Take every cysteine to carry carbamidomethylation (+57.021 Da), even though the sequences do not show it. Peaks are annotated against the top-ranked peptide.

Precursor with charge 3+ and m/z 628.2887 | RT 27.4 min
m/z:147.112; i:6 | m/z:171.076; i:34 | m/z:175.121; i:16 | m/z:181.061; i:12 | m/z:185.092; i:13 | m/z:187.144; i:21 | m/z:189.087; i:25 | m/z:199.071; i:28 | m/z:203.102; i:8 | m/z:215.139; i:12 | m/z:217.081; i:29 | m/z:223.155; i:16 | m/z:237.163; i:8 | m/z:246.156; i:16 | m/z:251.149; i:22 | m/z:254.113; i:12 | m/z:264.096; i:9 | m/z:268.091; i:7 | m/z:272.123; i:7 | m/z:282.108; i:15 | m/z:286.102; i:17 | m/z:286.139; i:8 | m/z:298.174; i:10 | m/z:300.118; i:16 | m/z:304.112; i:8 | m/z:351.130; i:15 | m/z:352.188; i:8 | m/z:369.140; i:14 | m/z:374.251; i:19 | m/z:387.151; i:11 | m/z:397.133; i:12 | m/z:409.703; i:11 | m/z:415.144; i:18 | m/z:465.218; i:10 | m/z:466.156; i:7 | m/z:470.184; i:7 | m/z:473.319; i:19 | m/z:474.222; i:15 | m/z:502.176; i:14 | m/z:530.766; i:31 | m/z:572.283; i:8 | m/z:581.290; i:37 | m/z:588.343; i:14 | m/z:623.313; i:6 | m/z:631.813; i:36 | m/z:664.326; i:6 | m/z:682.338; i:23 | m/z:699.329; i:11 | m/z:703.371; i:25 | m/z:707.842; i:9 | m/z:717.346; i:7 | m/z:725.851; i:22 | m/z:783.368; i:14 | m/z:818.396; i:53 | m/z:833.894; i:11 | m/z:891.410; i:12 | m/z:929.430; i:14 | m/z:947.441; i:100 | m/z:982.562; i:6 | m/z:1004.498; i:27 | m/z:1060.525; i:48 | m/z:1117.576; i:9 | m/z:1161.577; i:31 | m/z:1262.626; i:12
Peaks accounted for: 175.121 [y1 +R]; 246.156 [y2 +A]; 374.251 [y3 +K]; 473.319 [y4 +V]; 237.163 [y4^2]; 588.343 [y5 +D]; 703.371 [y6 +D]; 352.188 [y6^2]; 818.396 [y7 +D]; 409.703 [y7^2]; 947.441 [y8 +E]; 474.222 [y8^2]; 1060.525 [y9 +L]; 530.766 [y9^2]; 1161.577 [y10 +T]; 581.290 [y10^2]; 1262.626 [y11 +T]; 631.813 [y11^2]; 682.338 [y12^2 +T]; 725.851 [y13^2 +S]; 783.368 [y14^2 +D]; 833.894 [y15^2 +T]; 217.081 [b2 +ES]; 929.430 [y8-H2O]; 465.218 [y8-H2O^2]; 572.283 [y10-H2O^2]; 717.346 [y13-NH3^2]; 199.071 [b2-H2O]; 300.118 [b3-H2O]; 415.144 [b4-H2O]; 502.176 [b5-H2O]; 189.087 [a2]; 185.092 [int. TT-H2O]; 187.144 [int. TL-CO]; 203.102 [int. TT]; 215.139 [int. TL]; 286.102 [int. STD-H2O]; 304.112 [int. STD]
ID: ESTDSTTTLEDDDVKAR - near certain, 99%
PTMs: none | Error: +0.2 ppm | Share of listed intensity explained: 73% | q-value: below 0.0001 | Order not fixed by the main ion series: E1-S2

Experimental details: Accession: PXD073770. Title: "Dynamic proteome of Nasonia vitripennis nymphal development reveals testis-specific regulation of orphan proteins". The sample was sourced from Nasonia vitripennis. Peptides were produced with trypsin as the protease. Measured on Q Exactive HF.